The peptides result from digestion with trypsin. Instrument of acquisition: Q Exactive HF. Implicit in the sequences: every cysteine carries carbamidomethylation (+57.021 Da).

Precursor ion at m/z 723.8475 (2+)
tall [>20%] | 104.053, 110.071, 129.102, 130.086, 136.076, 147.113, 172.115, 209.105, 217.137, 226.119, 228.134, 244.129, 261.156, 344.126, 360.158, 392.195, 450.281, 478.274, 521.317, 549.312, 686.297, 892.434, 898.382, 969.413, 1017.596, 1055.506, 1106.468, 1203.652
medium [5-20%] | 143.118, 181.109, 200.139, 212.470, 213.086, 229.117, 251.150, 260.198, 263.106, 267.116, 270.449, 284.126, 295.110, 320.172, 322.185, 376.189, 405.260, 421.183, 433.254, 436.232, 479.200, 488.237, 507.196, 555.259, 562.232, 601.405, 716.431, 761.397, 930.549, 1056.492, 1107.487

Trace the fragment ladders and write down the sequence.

Precursor record: m/z 723.8475 | charge 2+ | neutral mass 1445.680 Da.

y series (read from the C-terminus; start 19.018, water plus a proton):
y1 147.113: +128.095 = K
y2 261.156: +114.043 = N
y3 392.195: +131.039 = M
y4 555.259: +163.064 = Y
y5 686.297: +131.038 = M
y7 898.382: +212.085 = a gap that may be D + P (this step gives no order)
y8 969.413: +71.031 = A
y9 1106.468: +137.055 = H
Remaining mass between the last y ion and MH+: 340.22 = residues not identified by this step

The b-ion series, read from the N-terminus, with a start of 1.007 (one proton):
b(n) 228.134: +227.127 = a gap that may be A + R, or L/I + N, or Q + V (this step gives no order)
b(n) 478.274: +250.140 = a gap that may be H + L/I (this step gives no order)
b(n) 549.312: +71.038 = A
b(n) 761.397: +212.085 = a gap that may be D + P (this step gives no order)
b(n) 892.434: +131.037 = M
b(n) 1055.506: +163.072 = Y
MH+ minus water minus the last b ion: 373.17 = residues not identified by this step

Given the precursor mass, the b ion at 228.134 and the y ion at 1106.468 break bonds that are 113.09 apart: L/I

Together the steps give <gap 227.127>LHA<gap 212.085>MYMNK, with each open stretch written as its mass. Read L as L or I.

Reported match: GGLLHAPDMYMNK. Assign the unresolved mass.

227.127: GGL, 227.127 by calculation
212.085: PD, 212.080 by calculation
Calculated mass 1445.680 Da; observed 1445.680 Da.

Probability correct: 99%
Interpreted peaks: 147.113: y(1); 261.156: y(2); 392.195: y(3); 555.259: y(4); 686.297: y(5); 898.382: y(7); 969.413: y(8); 1106.468: y(9); 228.134: b(3); 478.274: b(5); 549.312: b(6); 761.397: b(8); 892.434: b(9); 1055.506: b(10); 129.102: y(1)-H2O; 130.086: y(1)-NH3; 244.129: y(2)-NH3; 200.139: a(3); 450.281: a(5); 521.317: a(6); 181.109: int(HA-CO); 209.105: int(HA); 213.086: int(PD); 251.150: int(LH); 267.116: int(MY-CO); 284.126: int(APD); 295.110: int(MY); 322.185: int(LHA); 344.126: int(PDM); 421.183: int(HAPD); 104.053: immonium M; 110.071: immonium H; 136.076: immonium Y